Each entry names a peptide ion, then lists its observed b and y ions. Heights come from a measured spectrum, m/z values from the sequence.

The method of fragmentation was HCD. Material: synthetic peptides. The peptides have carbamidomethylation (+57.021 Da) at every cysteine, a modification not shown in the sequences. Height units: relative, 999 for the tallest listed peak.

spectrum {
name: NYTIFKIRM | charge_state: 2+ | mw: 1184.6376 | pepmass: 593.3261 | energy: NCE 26
150.058[70] (y1),278.114[490] (b2),306.159[110] (y2),379.161[240] (b3),404.249[40] (y6²⁺),419.243[140] (y3),454.773[519] (y7²⁺),492.245[50] (b4)
518.801[260] (b8²⁺),536.305[280] (y8²⁺),547.338[240] (y4),639.314[50] (b5),694.407[729] (y5),807.491[549] (y6),880.493[70] (b7),908.539[999] (y7)
}

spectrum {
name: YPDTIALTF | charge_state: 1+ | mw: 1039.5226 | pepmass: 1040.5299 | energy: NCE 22
477.198[110] (b4),590.282[490] (b5),661.319[659] (b6),774.403[999] (b7),875.451[609] (b8)
}

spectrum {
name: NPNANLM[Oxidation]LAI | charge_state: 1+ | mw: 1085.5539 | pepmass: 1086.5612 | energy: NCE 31
212.103[701] (b2),326.146[202] (b3),397.183[999] (b4),511.226[553] (b5),624.310[872] (b6),771.345[574] (b7),884.429[234] (b8),955.467[234] (b9)
972.518[372] (y9)
}

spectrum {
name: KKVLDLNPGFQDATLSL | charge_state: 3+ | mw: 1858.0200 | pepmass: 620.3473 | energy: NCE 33
129.102[100] (b2²⁺),132.102[579] (y1),219.134[999] (y2),257.197[30] (b2),332.218[30] (y3),356.266[30] (b3),406.255[30] (b7²⁺),469.350[40] (b4)
483.293[40] (b9²⁺),556.827[40] (b10²⁺),584.377[40] (b5),620.856[40] (b11²⁺),678.370[100] (b12²⁺),697.461[60] (b6),713.888[70] (b13²⁺),747.388[20] (y7)
764.412[80] (b14²⁺),811.504[130] (b7),820.954[30] (b15²⁺),864.470[10] (b16²⁺),965.578[20] (b9),1112.646[20] (b10)
}

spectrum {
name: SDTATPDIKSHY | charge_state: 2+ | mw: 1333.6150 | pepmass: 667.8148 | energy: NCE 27
182.081[20] (y1),203.066[100] (b2),304.114[200] (b3),319.140[50] (y2),375.151[110] (b4),406.172[70] (y3),430.219[110] (y7²⁺),476.199[140] (b5)
480.743[120] (y8²⁺),516.261[40] (y9²⁺),534.267[80] (y4),566.785[100] (y10²⁺),577.278[40] (b11²⁺),647.351[110] (y5),762.378[40] (y6),859.431[999] (y7)
960.479[260] (y8),1016.490[20] (b10),1031.516[100] (y9),1132.563[40] (y10)
}

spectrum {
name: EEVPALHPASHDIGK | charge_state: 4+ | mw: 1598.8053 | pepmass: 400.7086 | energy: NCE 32
147.113[250] (y1),204.134[589] (y2),259.092[200] (b2),275.480[80] (y8³⁺),285.156[70] (y5²⁺),317.218[490] (y3),321.167[70] (y9³⁺),328.672[70] (y6²⁺)
364.190[60] (y7²⁺),382.540[70] (y11³⁺),412.717[769] (y8²⁺),414.891[519] (y12³⁺),432.245[220] (y4),472.745[70] (b9²⁺),481.246[260] (y9²⁺),537.788[50] (y10²⁺)
569.304[140] (y5),573.307[300] (y11²⁺),621.833[120] (y12²⁺),639.335[20] (b6),656.336[410] (y6),727.373[240] (y7),824.426[999] (y8),961.485[40] (y9)
}

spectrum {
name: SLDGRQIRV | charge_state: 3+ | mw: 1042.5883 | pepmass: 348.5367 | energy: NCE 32
118.086[31] (y1),201.123[94] (b2),274.187[78] (y2),364.730[749] (y6²⁺),387.271[94] (y3),422.243[999] (y7²⁺),478.785[187] (y8²⁺),515.330[172] (y4)
}

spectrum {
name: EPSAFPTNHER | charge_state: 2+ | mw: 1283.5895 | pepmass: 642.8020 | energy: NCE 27
175.119[30] (y1),304.162[30] (y2),377.186[140] (y6²⁺),385.172[30] (b4),441.220[30] (y3),450.720[120] (y7²⁺),486.238[110] (y8²⁺),529.754[60] (y9²⁺)
532.240[60] (b5),555.263[30] (y4),578.281[110] (y10²⁺),656.311[30] (y5),753.364[999] (y6),900.432[190] (y7),971.469[50] (y8),1058.501[90] (y9)
}

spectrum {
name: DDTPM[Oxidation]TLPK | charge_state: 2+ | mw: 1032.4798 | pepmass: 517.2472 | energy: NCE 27
147.113[50] (y1),231.061[450] (b2),244.166[420] (y2),332.109[180] (b3),351.696[529] (y6²⁺),357.250[40] (y3),402.220[350] (y7²⁺),458.297[60] (y4)
605.333[60] (y5),677.245[10] (b6),702.385[999] (y6),790.329[20] (b7),803.433[190] (y7)
}

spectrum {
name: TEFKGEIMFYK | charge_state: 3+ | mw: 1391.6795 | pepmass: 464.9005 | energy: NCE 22
147.113[30] (y1),231.098[220] (b2),294.646[30] (y4²⁺),310.176[30] (y2),346.666[20] (b6²⁺),351.188[20] (y5²⁺),403.208[20] (b7²⁺),444.220[40] (y7²⁺)
457.245[130] (y3),508.268[50] (y8²⁺),581.802[999] (y9²⁺),588.285[160] (y4),623.794[10] (b10²⁺),646.323[230] (y10²⁺),692.325[80] (b6),701.369[30] (y5)
805.409[50] (b7),887.433[90] (y7)
}